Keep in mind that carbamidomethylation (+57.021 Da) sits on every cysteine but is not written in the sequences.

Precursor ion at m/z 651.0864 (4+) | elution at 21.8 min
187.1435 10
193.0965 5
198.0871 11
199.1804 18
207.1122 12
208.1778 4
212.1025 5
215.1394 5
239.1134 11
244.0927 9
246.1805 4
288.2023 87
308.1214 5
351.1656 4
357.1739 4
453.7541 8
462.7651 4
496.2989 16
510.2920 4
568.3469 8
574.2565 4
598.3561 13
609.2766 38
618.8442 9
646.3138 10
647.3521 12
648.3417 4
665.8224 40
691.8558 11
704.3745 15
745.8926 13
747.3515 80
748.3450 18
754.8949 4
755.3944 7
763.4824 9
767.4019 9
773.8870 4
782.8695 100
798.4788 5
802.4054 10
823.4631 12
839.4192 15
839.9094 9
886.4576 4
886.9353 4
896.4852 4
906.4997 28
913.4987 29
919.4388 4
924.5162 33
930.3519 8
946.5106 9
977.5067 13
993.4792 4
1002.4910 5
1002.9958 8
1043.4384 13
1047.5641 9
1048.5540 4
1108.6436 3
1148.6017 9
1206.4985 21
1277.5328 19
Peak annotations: 288.2023 = y2, 646.3138 = y5, 609.2766 = y10(2+), 665.8224 = y11(2+), 747.3515 = y12(2+), 782.8695 = y13(2+), 839.4192 = y14(2+), 1002.4910 = y18(2+), 244.0927 = b3, 357.1739 = b4, 598.3561 = b6, 823.4631 = b9, 924.5162 = b10, 462.7651 = b10(2+), 1108.6436 = b12, 993.4792 = y18-18(2+), 906.4997 = b10-18, 453.7541 = b10-18(2+), 510.2920 = b11-18(2+), 187.1435 = int(TI-28), 215.1394 = int(TI), 1002.9958 = y18(2+) M+1
Ranked matches:
1. GDAIKLPAGTIAYLANRDDNEDLR (highly likely)
Modified residues: none | Calculated mass: 2600.3194 Da | Matched intensity: 57% | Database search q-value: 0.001 | Observed mass: 2600.316 Da | Order taken from the database: G1-A3, K5-L6, P7-G9, A15-D19, N20-D22, L23-R24

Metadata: The peptides come from proteins digested with trypsin. The mass spectrometer used was Q Exactive HF, with HCD as the fragmentation method.